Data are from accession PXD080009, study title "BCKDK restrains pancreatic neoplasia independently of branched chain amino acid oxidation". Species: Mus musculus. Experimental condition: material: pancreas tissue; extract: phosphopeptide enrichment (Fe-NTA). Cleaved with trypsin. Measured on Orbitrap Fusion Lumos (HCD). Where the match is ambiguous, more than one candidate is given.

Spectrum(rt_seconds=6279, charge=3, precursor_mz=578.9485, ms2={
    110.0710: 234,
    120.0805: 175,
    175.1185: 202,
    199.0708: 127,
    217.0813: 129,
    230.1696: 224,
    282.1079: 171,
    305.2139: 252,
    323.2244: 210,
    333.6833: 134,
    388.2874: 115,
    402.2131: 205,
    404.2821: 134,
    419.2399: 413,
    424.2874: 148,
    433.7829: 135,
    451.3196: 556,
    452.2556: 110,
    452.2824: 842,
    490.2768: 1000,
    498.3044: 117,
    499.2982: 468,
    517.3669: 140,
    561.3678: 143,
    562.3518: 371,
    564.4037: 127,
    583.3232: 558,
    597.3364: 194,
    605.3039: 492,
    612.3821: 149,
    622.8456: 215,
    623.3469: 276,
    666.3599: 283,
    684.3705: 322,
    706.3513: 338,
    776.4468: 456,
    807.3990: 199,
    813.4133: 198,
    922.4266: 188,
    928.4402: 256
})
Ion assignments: {"175.12": "y(1)", "419.24": "y(3)", "490.28": "y(4)", "605.30": "y(5)", "706.35": "y(6)", "807.40": "y(7)", "922.43": "y(8)", "452.28": "b(1)", "583.32": "b(2)", "684.37": "b(3)", "813.41": "b(4)", "928.44": "b(5)", "402.21": "y(3)-NH3", "666.36": "b(3)-H2O", "424.29": "a(1)", "199.07": "internal DT-H2O", "217.08": "internal DT", "120.08": "imm F", "305.21": "intact tag"}
Best hit: [+304.2071]-FMTEDTTDAPFR
Confidence: 99%
Modifications: a TMTpro tag on the N-terminus; Bond coverage: 10 of 11; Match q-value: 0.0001; Protein: Leukocyte elastase inhibitor A (Serpinb1a, Q9D154); Position in protein: 175-186; Stretches of unproven order: P10-F11